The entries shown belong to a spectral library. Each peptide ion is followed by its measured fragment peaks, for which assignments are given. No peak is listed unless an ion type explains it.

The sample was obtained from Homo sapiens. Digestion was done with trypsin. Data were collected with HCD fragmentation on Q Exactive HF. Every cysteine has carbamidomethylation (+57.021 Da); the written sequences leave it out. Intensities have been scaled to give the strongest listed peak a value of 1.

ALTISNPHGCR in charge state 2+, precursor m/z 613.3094
157.133 ... 0.585 "a2"
158.092 ... 0.165 "y1-NH3"
175.118 ... 0.680 "y1"
185.128 ... 0.464 "b2"
268.165 ... 0.385 "b3-H2O"
286.176 ... 0.225 "b3"
313.644 ... 0.184 "y5²⁺"
529.231 ... 0.135 "y4"
626.281 ... 1.000 "y5"
740.327 ... 0.182 "y6"
827.355 ... 0.924 "y7"
940.439 ... 0.181 "y8"
1041.485 ... 0.232 "y9"
Confidence in the match: 0.99